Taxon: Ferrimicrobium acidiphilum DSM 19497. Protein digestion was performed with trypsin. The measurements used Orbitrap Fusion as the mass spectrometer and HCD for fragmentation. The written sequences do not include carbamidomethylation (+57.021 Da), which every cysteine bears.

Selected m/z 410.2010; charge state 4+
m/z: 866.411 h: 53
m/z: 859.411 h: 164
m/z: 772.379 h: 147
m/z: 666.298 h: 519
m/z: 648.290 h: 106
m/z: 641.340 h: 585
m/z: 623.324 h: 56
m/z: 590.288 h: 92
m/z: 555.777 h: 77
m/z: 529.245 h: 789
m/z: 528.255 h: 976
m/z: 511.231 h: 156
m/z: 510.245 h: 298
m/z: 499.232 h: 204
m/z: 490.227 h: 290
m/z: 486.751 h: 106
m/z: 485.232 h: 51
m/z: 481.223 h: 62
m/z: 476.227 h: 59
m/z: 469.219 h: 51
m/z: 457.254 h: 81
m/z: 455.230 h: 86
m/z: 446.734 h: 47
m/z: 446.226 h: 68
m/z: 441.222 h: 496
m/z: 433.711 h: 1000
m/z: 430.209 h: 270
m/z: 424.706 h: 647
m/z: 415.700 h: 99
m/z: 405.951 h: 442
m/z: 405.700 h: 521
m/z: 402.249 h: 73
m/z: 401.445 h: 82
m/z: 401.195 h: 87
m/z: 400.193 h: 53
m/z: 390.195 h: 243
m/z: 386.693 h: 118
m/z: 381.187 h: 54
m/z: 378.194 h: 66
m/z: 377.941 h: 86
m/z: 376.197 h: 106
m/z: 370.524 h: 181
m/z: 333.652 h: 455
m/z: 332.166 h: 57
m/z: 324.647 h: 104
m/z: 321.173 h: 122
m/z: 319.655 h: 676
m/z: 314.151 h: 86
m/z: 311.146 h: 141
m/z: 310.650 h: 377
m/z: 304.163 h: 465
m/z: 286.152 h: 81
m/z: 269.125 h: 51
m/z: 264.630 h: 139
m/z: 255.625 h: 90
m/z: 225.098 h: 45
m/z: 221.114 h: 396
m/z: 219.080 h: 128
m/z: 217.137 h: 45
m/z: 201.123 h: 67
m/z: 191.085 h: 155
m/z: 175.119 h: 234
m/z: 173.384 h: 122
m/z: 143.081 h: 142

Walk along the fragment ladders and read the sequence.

Since the precursor at m/z 410.2010 has charge 4+, its neutral mass is 1636.775 Da.

y ions, from the C-terminus, starting at water plus a proton (19.018):
y1 175.119: +156.101 = R
y2 304.163: +129.044 = E
y3 441.222: +137.059 = H
y4 528.255: +87.033 = S
y5 641.340: +113.085 = L/I
y6 772.379: +131.039 = M
y7 859.411: +87.032 = S
Last y ion to MH+: 778.37 = a gap that this step does not resolve

b series, read from the N-terminus, starting from a proton (1.007):
b2 286.152: +285.145 = a mass that would fit E + R, or V + W
b? 666.298: +380.146 = a gap that this step does not resolve
b? 866.411: +200.113 = a mass that would fit L/I + S, or T + V

Given the precursor mass, the b ion at 666.298 and the y ion at 859.411 break bonds that are 113.08 apart: L/I

Reading, N- to C-terminus: [285.145][380.146]LSMLSHER (unresolved stretches are given as masses). L = Leu or Ile.

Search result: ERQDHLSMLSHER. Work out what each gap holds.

Gap 285.145 -> ER (285.144)
Gap 380.146 -> QDH (380.144)
Peptide mass: 1636.774 Da (calculated).

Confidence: 99%
Identified fragments:
y(1) 175.12
int(SM-CO) 191.09
int(LS) 201.12
int(SM) 219.08
y(3)^2 221.11
int(SH) 225.10
y(4)-H2O^2 255.63
y(4)^2 264.63
b(2)-NH3 269.13
b(2) 286.15
y(2) 304.16
y(5)^2 321.17
b(5)-H2O^2 324.65
int(LSM) 332.17
b(5)^2 333.65
y(9)^3 370.52
y(12)^4 377.94
y(12)^4 M+1 378.19
b(6)-H2O^2 381.19
y(6)^2 386.69
b(6)^2 390.20
int(RQD) 400.19
p-H2O^4 405.70
p-H2O^4 M+1 405.95
b(7)-H2O^2 424.71
y(7)^2 430.21
b(7)^2 433.71
y(3) 441.22
y(8)^2 486.75
b(8)-H2O^2 490.23
b(8)^2 499.23
y(4)-H2O 510.25
b(4)-H2O 511.23
y(4) 528.26
b(9)^2 555.78
b(10)-H2O^2 590.29
y(5)-H2O 623.32
y(5) 641.34
b(5)-H2O 648.29
b(5) 666.30
y(6) 772.38
y(7) 859.41
b(7) 866.41